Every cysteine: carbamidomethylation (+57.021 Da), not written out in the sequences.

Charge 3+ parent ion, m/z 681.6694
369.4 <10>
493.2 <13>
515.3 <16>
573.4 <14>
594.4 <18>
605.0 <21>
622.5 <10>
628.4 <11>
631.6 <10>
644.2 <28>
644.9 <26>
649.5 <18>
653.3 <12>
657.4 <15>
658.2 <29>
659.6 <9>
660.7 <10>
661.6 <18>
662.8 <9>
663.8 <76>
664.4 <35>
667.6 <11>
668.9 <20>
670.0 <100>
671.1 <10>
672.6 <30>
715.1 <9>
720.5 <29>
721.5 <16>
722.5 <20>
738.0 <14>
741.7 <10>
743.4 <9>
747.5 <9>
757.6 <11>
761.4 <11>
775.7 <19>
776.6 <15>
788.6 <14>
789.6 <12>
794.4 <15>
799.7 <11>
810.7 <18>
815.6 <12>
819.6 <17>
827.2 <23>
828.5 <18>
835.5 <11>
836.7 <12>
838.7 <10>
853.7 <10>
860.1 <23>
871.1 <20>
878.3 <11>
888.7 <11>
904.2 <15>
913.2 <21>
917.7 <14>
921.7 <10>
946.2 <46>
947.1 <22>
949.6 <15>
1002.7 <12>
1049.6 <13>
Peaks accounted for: 493.2 [y5], 594.4 [y6], 722.5 [y7], 835.5 [y8], 605.0 [b11^2+], 661.6 [b12^2+], 819.6 [b15^2+]
Candidate peptides: {"VTTMDAELEFAIQTSTTGK": 0.90}
PTMs: none
Chemical formula: C87H143N21O33S
Monoisotopic mass: 2041.9878 Da
Precursor error: -0.7 ppm
Bonds covered: 5 of 18
Neutral mass: 2041.986 Da
Order not shown by the fragments: V1-A11, T16-K19

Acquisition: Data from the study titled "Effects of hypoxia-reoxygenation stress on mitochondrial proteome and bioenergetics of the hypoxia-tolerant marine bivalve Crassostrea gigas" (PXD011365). Sample origin: Magallana gigas. Sample conditions: material: gill mitochondria; extract: phosphoprotein-enriched mitochondrial proteins. Protease for the digest: trypsin. Fragments were measured at unit resolution, so match them within 0.5 m/z.